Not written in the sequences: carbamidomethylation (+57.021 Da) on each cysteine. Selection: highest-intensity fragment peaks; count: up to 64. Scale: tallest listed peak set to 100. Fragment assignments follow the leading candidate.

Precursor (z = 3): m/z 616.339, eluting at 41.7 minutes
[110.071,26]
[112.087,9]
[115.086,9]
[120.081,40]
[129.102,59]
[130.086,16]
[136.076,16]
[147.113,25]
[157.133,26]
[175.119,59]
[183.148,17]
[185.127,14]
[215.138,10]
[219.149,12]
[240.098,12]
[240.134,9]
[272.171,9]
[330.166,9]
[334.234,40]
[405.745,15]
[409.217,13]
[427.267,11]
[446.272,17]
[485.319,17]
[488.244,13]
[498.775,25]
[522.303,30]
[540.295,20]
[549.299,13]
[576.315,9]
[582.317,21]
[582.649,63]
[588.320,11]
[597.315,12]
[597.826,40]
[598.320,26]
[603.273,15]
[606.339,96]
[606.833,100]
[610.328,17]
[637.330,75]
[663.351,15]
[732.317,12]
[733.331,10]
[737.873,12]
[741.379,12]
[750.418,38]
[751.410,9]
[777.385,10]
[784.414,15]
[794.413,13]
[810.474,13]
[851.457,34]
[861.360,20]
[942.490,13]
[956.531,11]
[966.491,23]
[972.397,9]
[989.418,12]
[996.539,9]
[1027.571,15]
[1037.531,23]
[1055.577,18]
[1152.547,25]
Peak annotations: 175.119 [y1] | 409.217 [y3] | 522.303 [y4] | 637.330 [y5] | 750.418 [y6] | 851.457 [y7] | 966.491 [y8] | 1037.531 [y9] | 1152.547 [y10] | 485.319 [b4] | 810.474 [b7] | 405.745 [b7²⁺] | 996.539 [b9] | 498.775 [b9²⁺] | 549.299 [b10²⁺] | 663.351 [b12²⁺] | 540.295 [b10-H2O²⁺] | 610.328 [prec-H2O³⁺] | 330.166 [internal DTI] | 112.087 [R-NH3 immonium] | 136.076 [Y immonium]
Putative peptide: SRLKPIDADTIDIYAR
Match confidence: confident, 99%
Modified residues: none; Explained intensity: 34%; Backbone bonds with an ion: 10 of 15; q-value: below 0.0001; Source protein: Gamma-aminobutyric acid receptor subunit delta (Gabrd, P22933); Location: 414-429; Species: Mus musculus; Precursor neutral mass: 1845.995 Da; Order not shown by the fragments: S1-K4, P5-I6, Y14-A15

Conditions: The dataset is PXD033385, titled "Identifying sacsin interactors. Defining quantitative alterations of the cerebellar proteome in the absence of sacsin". Species listed for the study: Homo sapiens and Mus musculus. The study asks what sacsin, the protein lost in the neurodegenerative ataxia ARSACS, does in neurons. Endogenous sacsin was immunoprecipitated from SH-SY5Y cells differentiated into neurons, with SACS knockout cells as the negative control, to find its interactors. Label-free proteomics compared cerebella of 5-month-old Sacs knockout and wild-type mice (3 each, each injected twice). The sample: strain: C57BL/6; material: cerebellum; genotype: Sacs knockout; extract: whole tissue lysate (8 M urea); method: Orbitrap Exploris 480. Protease: trypsin. MS/MS fragmentation: HCD.